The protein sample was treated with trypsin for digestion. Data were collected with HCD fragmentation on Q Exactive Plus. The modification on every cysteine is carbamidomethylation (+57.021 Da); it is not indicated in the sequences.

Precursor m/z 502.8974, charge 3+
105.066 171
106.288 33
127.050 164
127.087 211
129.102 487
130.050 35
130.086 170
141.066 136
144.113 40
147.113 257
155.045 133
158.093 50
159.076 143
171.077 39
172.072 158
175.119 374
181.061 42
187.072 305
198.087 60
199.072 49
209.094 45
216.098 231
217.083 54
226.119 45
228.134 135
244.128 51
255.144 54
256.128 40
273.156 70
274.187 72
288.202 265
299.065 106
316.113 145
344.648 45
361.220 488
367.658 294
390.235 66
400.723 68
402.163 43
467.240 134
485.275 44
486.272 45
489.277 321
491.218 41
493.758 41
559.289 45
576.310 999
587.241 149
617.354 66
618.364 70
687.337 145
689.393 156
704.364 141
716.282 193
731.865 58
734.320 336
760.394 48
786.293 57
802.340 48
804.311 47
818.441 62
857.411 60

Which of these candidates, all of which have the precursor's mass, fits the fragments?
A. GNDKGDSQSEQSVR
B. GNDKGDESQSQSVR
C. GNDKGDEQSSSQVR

The peptide is GNDKGDESQSQSVR (B).

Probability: 99%
Peak annotations:
- b2-NH3, 155.045
- y1-NH3, 158.093
- b2, 172.072
- y1, 175.119
- y2, 274.187
- y3, 361.220
- b8++, 402.163
- y4, 489.277
- y5, 576.310
- b6, 587.241
- y6-NH3, 687.337
- y6, 704.364
- b7, 716.282
- b8-NH3, 786.293